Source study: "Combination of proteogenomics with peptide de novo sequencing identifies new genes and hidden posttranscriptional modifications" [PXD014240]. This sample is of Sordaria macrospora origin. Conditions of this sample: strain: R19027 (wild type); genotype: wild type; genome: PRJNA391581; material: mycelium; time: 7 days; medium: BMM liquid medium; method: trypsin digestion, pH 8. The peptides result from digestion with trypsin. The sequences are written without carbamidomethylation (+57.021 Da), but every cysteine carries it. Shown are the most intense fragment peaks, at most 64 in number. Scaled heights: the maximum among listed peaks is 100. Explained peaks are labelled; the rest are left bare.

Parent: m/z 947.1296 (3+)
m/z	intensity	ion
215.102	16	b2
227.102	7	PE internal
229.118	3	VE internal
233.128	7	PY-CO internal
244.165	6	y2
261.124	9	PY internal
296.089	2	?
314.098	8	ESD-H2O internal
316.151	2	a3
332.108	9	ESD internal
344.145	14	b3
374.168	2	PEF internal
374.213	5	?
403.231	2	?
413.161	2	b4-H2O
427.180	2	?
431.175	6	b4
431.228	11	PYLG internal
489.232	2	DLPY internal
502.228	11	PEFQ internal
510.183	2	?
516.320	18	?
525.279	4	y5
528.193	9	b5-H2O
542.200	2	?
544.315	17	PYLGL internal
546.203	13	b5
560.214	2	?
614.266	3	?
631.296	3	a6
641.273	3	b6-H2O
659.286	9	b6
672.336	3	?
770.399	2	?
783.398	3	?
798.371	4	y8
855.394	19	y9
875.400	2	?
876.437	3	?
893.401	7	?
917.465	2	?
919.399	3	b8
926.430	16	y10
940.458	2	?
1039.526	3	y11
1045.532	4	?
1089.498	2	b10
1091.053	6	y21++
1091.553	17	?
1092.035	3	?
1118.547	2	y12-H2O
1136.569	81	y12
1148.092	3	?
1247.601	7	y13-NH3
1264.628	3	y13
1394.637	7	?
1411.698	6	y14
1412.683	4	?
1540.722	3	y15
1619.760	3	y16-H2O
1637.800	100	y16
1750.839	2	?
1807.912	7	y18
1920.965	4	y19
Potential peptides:
1. DVESDLPYLGLPEFQPLAGGSEGSHPK - 0.99
Monoisotopic mass: 2838.3712 Da
Matched intensity: 81%
Cleavages seen: 19 of 26
Observed mass: 2838.367 Da